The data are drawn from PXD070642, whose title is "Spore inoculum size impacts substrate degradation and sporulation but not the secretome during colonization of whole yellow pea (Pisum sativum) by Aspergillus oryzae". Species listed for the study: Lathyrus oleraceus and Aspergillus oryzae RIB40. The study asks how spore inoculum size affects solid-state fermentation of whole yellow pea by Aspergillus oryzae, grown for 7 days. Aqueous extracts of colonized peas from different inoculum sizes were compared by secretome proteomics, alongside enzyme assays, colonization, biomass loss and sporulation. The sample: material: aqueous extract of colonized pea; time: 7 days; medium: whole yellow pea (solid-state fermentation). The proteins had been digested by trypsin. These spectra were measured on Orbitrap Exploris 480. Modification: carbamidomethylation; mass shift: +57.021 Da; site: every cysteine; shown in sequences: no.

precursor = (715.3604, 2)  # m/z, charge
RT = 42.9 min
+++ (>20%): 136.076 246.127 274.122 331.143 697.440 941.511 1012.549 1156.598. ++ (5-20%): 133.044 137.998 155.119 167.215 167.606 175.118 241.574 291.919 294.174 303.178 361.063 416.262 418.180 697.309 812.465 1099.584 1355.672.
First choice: CLGSAEDPALIQR (prob. 0.99)
Mods: only the fixed ones; Elemental formula: C59H100N18O21S; Monoisotopic mass: 1428.7031 Da; Precursor error: +2.2 ppm; Matched intensity: 82%; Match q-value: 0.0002; Taxon: Aspergillus oryzae; Order taken from the database: C1-L2, P8-L10
Ions assigned: 246.127 is a2 | 697.440 is y6 | 1156.598 is y11 | 1012.549 is y9 | 941.511 is y8 | 274.122 is b2 | 331.143 is b3 | 1099.584 is y10 | 812.465 is y7 | 133.044 is a1 | 175.118 is y1 | 416.262 is y3 | 303.178 is y2 | 418.180 is b4